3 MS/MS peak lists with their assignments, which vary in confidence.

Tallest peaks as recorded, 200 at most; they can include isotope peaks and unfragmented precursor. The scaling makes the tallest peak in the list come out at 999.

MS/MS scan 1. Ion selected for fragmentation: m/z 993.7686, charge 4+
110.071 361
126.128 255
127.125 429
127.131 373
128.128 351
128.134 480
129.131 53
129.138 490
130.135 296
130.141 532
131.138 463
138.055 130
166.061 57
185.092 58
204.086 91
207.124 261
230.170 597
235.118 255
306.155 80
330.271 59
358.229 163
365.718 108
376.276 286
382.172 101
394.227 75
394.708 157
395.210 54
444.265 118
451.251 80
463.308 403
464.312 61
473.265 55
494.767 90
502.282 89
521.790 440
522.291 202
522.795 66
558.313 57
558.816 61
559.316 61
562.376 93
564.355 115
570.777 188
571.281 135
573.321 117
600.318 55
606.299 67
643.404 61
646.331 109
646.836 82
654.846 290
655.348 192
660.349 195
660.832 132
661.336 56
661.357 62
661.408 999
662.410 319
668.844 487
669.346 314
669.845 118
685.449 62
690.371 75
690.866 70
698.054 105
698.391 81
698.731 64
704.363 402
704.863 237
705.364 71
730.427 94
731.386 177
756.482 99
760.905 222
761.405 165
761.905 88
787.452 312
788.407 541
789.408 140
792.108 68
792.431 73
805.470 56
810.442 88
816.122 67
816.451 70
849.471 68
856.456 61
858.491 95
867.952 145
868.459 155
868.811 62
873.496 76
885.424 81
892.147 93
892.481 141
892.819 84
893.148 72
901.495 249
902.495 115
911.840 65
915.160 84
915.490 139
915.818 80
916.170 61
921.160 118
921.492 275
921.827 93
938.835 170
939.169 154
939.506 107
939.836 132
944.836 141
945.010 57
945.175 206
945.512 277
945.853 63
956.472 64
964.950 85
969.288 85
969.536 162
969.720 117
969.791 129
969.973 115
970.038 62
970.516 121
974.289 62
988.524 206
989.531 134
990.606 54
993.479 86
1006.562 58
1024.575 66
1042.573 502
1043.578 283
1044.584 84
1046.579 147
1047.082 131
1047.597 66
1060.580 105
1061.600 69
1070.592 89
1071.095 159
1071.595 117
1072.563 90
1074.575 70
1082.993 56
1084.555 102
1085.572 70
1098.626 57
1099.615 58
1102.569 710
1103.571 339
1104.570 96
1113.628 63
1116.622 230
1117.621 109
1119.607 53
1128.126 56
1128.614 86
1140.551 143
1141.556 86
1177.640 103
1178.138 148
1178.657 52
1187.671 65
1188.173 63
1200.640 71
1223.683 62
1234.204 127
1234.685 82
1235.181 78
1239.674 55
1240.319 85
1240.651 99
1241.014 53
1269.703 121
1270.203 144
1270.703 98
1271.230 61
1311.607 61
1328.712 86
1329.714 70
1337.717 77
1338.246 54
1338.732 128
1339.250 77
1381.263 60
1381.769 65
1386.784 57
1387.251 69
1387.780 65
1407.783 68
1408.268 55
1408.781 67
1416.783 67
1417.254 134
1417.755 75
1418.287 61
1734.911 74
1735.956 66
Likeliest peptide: [+229.1629]-QGSASAGISNPHAIVDK[+229.1629]PGQATGASAPSAGS[+79.9663]PTSK[+229.1629]
Assignment confidence: near certain
Theoretical neutral mass: 3971.0358 Da | Protein: YEATS domain-containing protein 2 (Yeats2, A6JSC0)
Matched peaks:
m/z 376.276: y1
m/z 463.308: y2
m/z 564.355: y3
m/z 661.408: y4
m/z 885.424: y6
m/z 956.472: y7
m/z 1140.551: y9
m/z 570.777: y9++
m/z 606.299: y10++
m/z 358.229: b1
m/z 502.282: b3
m/z 573.321: b4
m/z 660.349: b5
m/z 731.386: b6
m/z 788.407: b7
m/z 901.495: b8
m/z 988.524: b9
m/z 1102.569: b10
m/z 668.844: b12++
m/z 704.363: b13++
m/z 760.905: b14++
m/z 810.442: b15++
m/z 1734.911: b16
m/z 867.952: b16++
m/z 1046.579: b17++
m/z 698.054: b17+++
m/z 792.108: b20+++
m/z 849.471: b22+++
m/z 1337.717: b24++
m/z 892.147: b24+++
m/z 921.160: b25+++
m/z 944.836: b26+++
m/z 643.404: y4-H2O
m/z 730.427: y5-H3PO4
m/z 365.718: y5-H3PO4++
m/z 787.452: y6-H3PO4
m/z 394.227: y6-H3PO4++
m/z 858.491: y7-H3PO4
m/z 473.265: y8-H3PO4++
m/z 1042.573: y9-H3PO4
m/z 521.790: y9-H3PO4++
m/z 1200.640: y11-H3PO4
m/z 1328.712: y13-H3PO4
m/z 1070.592: y19-H3PO4++
m/z 1177.640: y21-H3PO4++
m/z 1269.703: y23-H3PO4++
m/z 970.516: b9-H2O
m/z 1084.555: b10-H2O
m/z 873.496: a8
m/z 1074.575: a10
m/z 185.092: int(PS)
m/z 207.124: int(PH-CO)
m/z 235.118: int(PH)
m/z 306.155: int(PHA)
m/z 685.449: int(IVDK[+229.1629])
m/z 110.071: imm H
m/z 230.170: intact tag
m/z 126.128: tag reporter
m/z 127.125: tag reporter
m/z 127.131: tag reporter
m/z 128.128: tag reporter
m/z 128.134: tag reporter
m/z 129.131: tag reporter
m/z 129.138: tag reporter
m/z 130.135: tag reporter
m/z 130.141: tag reporter
m/z 131.138: tag reporter
m/z 464.312: y2 M+1
m/z 522.291: y9-H3PO4++ M+1
m/z 522.795: y9-H3PO4++ M+2
m/z 571.281: y9++ M+1
m/z 661.357: b5 M+1
m/z 662.410: y4 M+1
m/z 669.346: b12++ M+1
m/z 669.845: b12++ M+2
m/z 698.391: b17+++ M+1
m/z 698.731: b17+++ M+2
m/z 704.863: b13++ M+1
m/z 705.364: b13++ M+2
m/z 761.405: b14++ M+1
m/z 761.905: b14++ M+2
m/z 789.408: b7 M+1
m/z 868.459: b16++ M+1
m/z 892.481: b24+++ M+1
m/z 892.819: b24+++ M+2
m/z 893.148: b24+++ M+3
m/z 902.495: b8 M+1
m/z 921.492: b25+++ M+1
m/z 921.827: b25+++ M+2
m/z 945.175: b26+++ M+1
m/z 945.512: b26+++ M+2
m/z 945.853: b26+++ M+3
m/z 989.531: b9 M+1
m/z 1043.578: y9-H3PO4 M+1
m/z 1044.584: y9-H3PO4 M+2
m/z 1047.082: b17++ M+1
m/z 1071.095: y19-H3PO4++ M+1
m/z 1071.595: y19-H3PO4++ M+2
m/z 1103.571: b10 M+1
m/z 1104.570: b10 M+2
m/z 1141.556: y9 M+1
m/z 1178.138: y21-H3PO4++ M+1
m/z 1270.203: y23-H3PO4++ M+1
m/z 1270.703: y23-H3PO4++ M+2
m/z 1329.714: y13-H3PO4 M+1

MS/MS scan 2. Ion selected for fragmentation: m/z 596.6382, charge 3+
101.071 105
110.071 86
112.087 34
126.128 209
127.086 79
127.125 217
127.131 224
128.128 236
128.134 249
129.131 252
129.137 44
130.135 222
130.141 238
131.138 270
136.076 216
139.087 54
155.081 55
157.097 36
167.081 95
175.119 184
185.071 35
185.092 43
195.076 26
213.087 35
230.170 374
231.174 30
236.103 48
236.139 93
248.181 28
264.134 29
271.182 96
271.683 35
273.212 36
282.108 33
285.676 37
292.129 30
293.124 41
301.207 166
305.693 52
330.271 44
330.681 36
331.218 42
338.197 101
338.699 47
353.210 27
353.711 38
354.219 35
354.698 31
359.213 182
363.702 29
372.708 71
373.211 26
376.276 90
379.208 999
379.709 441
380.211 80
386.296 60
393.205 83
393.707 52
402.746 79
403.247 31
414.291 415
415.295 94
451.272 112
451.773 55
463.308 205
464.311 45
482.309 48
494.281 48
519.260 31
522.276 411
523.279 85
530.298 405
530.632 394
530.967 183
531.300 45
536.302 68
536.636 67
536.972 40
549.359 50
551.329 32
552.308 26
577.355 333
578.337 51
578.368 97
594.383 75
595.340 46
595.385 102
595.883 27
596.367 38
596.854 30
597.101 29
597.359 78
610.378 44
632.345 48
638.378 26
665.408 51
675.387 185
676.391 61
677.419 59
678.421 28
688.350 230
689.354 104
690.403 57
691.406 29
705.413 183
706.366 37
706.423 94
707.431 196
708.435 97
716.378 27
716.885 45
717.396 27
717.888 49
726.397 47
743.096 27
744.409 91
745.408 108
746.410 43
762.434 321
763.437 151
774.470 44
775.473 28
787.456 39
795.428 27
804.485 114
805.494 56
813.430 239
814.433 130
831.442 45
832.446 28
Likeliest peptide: [+229.1629]-AIYQGPSS[+79.9663]PDK[+229.1629]S
Assignment confidence: very likely
Theoretical neutral mass: 1786.8908 Da | Protein: Catechol O-methyltransferase (Comt, P22734)
Matched peaks:
m/z 463.308: y2
m/z 578.337: y3
m/z 675.387: y4
m/z 338.197: y4++
m/z 301.207: b1
m/z 414.291: b2
m/z 577.355: b3
m/z 705.413: b4
m/z 762.434: b5
m/z 744.409: y5-H3PO4
m/z 372.708: y5-H3PO4++
m/z 831.442: y6-H3PO4
m/z 745.408: b5-NH3
m/z 273.212: a1
m/z 386.296: a2
m/z 549.359: a3
m/z 677.419: a4
m/z 101.071: imm Q
m/z 136.076: imm Y
m/z 230.170: intact tag
m/z 126.128: tag reporter
m/z 127.125: tag reporter
m/z 127.131: tag reporter
m/z 128.128: tag reporter
m/z 128.134: tag reporter
m/z 129.131: tag reporter
m/z 129.137: tag reporter
m/z 130.135: tag reporter
m/z 130.141: tag reporter
m/z 131.138: tag reporter
m/z 231.174: intact tag M+1
m/z 338.699: y4++ M+1
m/z 373.211: y5-H3PO4++ M+1
m/z 415.295: b2 M+1
m/z 464.311: y2 M+1
m/z 676.391: y4 M+1
m/z 678.421: a4 M+1
m/z 706.423: b4 M+1
m/z 746.410: b5-NH3 M+1
m/z 763.437: b5 M+1
m/z 832.446: y6-H3PO4 M+1

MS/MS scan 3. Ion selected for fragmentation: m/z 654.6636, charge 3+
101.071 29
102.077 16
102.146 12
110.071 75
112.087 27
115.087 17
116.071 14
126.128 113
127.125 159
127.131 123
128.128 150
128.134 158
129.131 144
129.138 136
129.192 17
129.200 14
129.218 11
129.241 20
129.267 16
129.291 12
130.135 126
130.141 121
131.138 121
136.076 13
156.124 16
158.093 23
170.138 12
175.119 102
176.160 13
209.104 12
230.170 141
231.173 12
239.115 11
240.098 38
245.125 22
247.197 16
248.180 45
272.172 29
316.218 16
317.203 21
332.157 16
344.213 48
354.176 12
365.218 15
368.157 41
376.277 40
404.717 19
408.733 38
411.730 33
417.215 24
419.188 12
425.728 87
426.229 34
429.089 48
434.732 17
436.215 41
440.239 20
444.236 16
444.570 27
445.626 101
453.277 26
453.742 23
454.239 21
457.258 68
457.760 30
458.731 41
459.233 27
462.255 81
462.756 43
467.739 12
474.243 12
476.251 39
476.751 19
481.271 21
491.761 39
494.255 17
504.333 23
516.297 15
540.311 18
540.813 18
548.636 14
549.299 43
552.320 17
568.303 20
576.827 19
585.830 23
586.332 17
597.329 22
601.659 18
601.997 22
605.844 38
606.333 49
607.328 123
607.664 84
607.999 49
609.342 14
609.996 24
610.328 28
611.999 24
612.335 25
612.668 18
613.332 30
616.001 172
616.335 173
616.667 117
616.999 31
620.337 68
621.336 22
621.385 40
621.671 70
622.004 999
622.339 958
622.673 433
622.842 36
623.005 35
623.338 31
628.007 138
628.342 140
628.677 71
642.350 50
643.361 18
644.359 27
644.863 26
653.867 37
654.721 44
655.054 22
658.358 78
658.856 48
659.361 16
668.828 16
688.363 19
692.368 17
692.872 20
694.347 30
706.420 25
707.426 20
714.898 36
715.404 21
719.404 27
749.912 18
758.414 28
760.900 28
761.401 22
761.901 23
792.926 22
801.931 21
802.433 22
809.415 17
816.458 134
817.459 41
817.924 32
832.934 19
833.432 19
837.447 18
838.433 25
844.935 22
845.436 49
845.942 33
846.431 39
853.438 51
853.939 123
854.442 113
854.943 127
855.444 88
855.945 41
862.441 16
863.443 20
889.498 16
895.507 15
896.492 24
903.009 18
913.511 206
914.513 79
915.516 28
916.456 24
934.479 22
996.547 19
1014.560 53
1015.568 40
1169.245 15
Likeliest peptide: [+229.1629]-NHSGS[+79.9663]RTPPVALSSSR
Assignment confidence: likely
Alternatives: [+229.1629]-NHSGSRT[+79.9663]PPVALSSSR, long shot; [+229.1629]-NHS[+79.9663]GSRTPPVALSSSR, long shot
Matched peaks (top candidate):
m/z 175.119: y1
m/z 436.215: y4
m/z 549.299: y5
m/z 620.337: y6
m/z 719.404: y7
m/z 816.458: y8
m/z 408.733: y8++
m/z 913.511: y9
m/z 457.258: y9++
m/z 1014.560: y10
m/z 585.830: y11++
m/z 344.213: b1
m/z 481.271: b2
m/z 568.303: b3
m/z 158.093: y1-NH3
m/z 245.125: y2-NH3
m/z 332.157: y3-NH3
m/z 419.188: y4-NH3
m/z 895.507: y9-H2O
m/z 896.492: y9-NH3
m/z 996.547: y10-H2O
m/z 576.827: y11-H2O++
m/z 692.368: y14-H3PO4++
m/z 760.900: y15-H3PO4++
m/z 694.347: b5-H3PO4
m/z 425.728: b6-H3PO4++
m/z 476.251: b7-H3PO4++
m/z 658.358: b11-H3PO4++
m/z 714.898: b12-H3PO4++
m/z 758.414: b13-H3PO4++
m/z 801.931: b14-H3PO4++
m/z 316.218: a1
m/z 453.277: a2
m/z 540.311: a3
m/z 622.004: precursor-H3PO4+++
m/z 365.218: int(PPVA)
m/z 110.071: imm H
m/z 112.087: imm R-NH3
m/z 230.170: intact tag
m/z 126.128: tag reporter
m/z 127.125: tag reporter
m/z 127.131: tag reporter
m/z 128.128: tag reporter
m/z 128.134: tag reporter
m/z 129.131: tag reporter
m/z 129.138: tag reporter
m/z 130.135: tag reporter
m/z 130.141: tag reporter
m/z 131.138: tag reporter
m/z 231.173: intact tag M+1
m/z 426.229: b6-H3PO4++ M+1
m/z 457.760: y9++ M+1
m/z 476.751: b7-H3PO4++ M+1
m/z 586.332: y11++ M+1
m/z 621.336: y6 M+1
m/z 622.339: precursor-H3PO4+++ M+1
m/z 622.673: precursor-H3PO4+++ M+2
m/z 623.005: precursor-H3PO4+++ M+3
m/z 658.856: b11-H3PO4++ M+1
m/z 659.361: b11-H3PO4++ M+2
m/z 692.872: y14-H3PO4++ M+1
m/z 715.404: b12-H3PO4++ M+1
m/z 761.401: y15-H3PO4++ M+1
m/z 761.901: y15-H3PO4++ M+2
m/z 802.433: b14-H3PO4++ M+1
m/z 817.459: y8 M+1
m/z 914.513: y9 M+1
m/z 915.516: y9 M+2
m/z 1015.568: y10 M+1

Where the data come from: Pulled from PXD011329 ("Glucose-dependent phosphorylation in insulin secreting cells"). The material is from Rattus norvegicus. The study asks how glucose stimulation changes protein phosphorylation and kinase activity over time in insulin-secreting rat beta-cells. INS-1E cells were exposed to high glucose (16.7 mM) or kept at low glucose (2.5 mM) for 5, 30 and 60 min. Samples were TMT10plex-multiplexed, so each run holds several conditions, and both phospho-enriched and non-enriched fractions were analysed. Protease: trypsin. The experiment used LTQ Orbitrap Elite as its mass spectrometer.